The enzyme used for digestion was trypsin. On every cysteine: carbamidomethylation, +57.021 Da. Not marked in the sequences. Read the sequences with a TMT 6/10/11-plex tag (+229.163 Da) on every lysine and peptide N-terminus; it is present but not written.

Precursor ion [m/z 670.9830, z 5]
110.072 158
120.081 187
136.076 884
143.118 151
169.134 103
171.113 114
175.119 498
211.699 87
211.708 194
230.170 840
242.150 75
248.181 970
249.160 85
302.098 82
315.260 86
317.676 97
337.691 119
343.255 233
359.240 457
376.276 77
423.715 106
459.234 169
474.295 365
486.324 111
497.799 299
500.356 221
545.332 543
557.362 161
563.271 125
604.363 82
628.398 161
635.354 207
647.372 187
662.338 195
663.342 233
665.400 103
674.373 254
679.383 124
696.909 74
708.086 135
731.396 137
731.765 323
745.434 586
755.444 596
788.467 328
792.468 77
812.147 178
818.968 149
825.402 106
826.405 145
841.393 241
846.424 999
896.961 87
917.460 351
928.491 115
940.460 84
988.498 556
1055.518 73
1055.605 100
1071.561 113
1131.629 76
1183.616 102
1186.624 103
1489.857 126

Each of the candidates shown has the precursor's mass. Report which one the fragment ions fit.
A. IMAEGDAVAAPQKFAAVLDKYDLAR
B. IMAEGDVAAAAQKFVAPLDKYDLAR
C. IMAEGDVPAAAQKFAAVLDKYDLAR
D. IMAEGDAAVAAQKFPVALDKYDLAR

Choose D, IMAEGDAAVAAQKFPVALDKYDLAR. b and y ion matches: 14 for A, 16 for B, 10 for C and 22 for D.

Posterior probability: 0.99
Assignments: 175.119 (y1), 359.240 (y3), 497.799 (y6^2), 647.372 (y9^2), 696.909 (y10^2), 1489.857 (y11), 745.434 (y11^2), 818.968 (y12^2), 665.400 (y13^3), 708.086 (y14^3), 731.765 (y15^3), 755.444 (y16^3), 788.467 (y17^3), 812.147 (y18^3), 343.255 (b1), 474.295 (b2), 545.332 (b3), 674.373 (b4), 731.396 (b5), 846.424 (b6), 917.460 (b7), 988.498 (b8), 315.260 (a1), 143.118 (internal AV-CO), 171.113 (internal AV), 242.150 (internal AAV), 302.098 (internal EGD), 486.324 (internal QK), 557.362 (internal AQK), 628.398 (internal AAQK), 120.081 (F immonium), 136.076 (Y immonium), 230.170 (cleaved tag)